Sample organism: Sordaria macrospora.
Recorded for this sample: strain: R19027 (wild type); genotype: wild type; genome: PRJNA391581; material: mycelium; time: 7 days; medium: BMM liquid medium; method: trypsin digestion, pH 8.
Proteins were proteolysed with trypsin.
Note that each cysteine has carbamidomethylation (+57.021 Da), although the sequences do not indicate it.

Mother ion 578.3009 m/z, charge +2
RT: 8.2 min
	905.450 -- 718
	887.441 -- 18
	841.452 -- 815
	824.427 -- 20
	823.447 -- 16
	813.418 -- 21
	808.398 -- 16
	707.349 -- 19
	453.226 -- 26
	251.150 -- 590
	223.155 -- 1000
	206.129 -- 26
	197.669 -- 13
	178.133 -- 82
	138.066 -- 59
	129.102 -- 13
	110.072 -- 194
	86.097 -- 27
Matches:
- HIPTNTVM[Oxidation]AR (90%)
Modifications: oxidation on M8 | Theoretical neutral mass: 1154.5866 Da | Precursor mass error: +0.5 ppm | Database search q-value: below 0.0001 | From protein: MEK2 (mek2, A0A8S8ZHY0) | Residues: 80-89 | Organism: Sordaria macrospora | Order not shown by the fragments: H1-I2, N5-R10
Peaks accounted for: 707.35 [y6] | 808.40 [y7] | 905.45 [y8] | 453.23 [y8++] | 251.15 [b2] | 841.45 [y8-CH4SO] | 887.44 [y8-H2O] | 223.16 [a2] | 86.10 [L/I immonium] | 110.07 [H immonium]